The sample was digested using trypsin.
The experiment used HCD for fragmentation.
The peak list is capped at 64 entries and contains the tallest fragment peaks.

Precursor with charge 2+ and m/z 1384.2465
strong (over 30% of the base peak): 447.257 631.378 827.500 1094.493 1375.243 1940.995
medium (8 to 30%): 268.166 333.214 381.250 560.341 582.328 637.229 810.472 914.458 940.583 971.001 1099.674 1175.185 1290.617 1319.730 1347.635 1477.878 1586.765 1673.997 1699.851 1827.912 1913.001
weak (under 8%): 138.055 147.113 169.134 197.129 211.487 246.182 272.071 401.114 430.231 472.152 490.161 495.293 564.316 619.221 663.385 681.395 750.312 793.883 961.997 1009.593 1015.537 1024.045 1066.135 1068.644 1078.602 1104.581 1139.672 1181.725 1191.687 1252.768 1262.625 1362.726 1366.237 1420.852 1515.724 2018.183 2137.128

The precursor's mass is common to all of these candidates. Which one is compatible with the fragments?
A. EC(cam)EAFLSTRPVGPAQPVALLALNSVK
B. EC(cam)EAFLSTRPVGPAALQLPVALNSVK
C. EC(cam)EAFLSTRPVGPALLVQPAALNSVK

Pick B, EC(cam)EAFLSTRPVGPAALQLPVALNSVK.

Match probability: 99%
Ions assigned: y1 147.113, int PV-CO 169.134, int PV 197.129, y2 246.182, int PVA 268.166, b2-H2O 272.071, y3 333.214, int LPVA 381.250, b3-H2O 401.114, y4-NH3 430.231, y4 447.257, b4-H2O 472.152, b4 490.161, int PVALN 495.293, y5 560.341, int PVALNS 582.328, b5-H2O 619.221, y6 631.378, b5 637.229, b6 750.312, b15++ 793.883, y8-NH3 810.472, y8 827.500, b17++ 914.458, y9 940.583, b18-H2O++ 961.997, b18++ 971.001, y20++ 1009.593, y21++ 1066.135, y10 1068.644, b9 1094.493, b21++ 1104.581, y22++ 1139.672, y23++ 1175.185, y11 1181.725, y12 1252.768, a11 1262.625, b11 1290.617, y25++ 1319.730, b12 1347.635, prec-H2O++ 1375.243, y14 1420.852, y15 1477.878, b14 1515.724, b15 1586.765, y17 1673.997, b16 1699.851, b17 1827.912, a18 1913.001, b18 1940.995, y20 2018.183, b20 2137.128